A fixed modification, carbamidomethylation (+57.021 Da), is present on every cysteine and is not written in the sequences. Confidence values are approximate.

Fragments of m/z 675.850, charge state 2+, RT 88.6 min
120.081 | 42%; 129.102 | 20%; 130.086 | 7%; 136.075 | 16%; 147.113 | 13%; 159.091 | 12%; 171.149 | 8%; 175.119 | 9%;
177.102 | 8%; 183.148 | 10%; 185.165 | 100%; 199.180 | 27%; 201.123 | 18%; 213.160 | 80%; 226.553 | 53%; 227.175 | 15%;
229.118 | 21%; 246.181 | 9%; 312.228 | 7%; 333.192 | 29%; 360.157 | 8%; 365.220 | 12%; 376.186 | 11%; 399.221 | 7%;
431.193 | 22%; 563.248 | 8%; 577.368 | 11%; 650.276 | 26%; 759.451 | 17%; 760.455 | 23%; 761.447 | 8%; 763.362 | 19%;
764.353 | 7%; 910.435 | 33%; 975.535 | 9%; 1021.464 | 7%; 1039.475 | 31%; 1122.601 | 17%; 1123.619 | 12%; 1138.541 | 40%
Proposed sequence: IVVEFLSDDWK (near certain)
Monoisotopic mass: 1349.6867 Da
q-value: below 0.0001
Species: Fervidobacterium pennivorans
Explained peaks:
a2 185.165
b2 213.160
imm(F) 120.081
y9 1138.541
y7 910.435
y8 1039.475
y2 333.192
y5 650.276
y3-17 431.193
int(VE) 229.118
y1-18 129.102
y6 763.362
int(LS) 201.123
y1 147.113
imm(W) 159.091
int(VEF) 376.186
y4 563.248
y8-18 1021.464
b3 312.228
y1-17 130.086

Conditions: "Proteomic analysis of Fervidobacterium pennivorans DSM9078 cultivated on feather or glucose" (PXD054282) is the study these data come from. Sample organism: Fervidobacterium pennivorans DSM 9078. Sample details: strain: DSM 9078; genome: CP003260. For digestion, trypsin was used. Recorded on Orbitrap Exploris 480.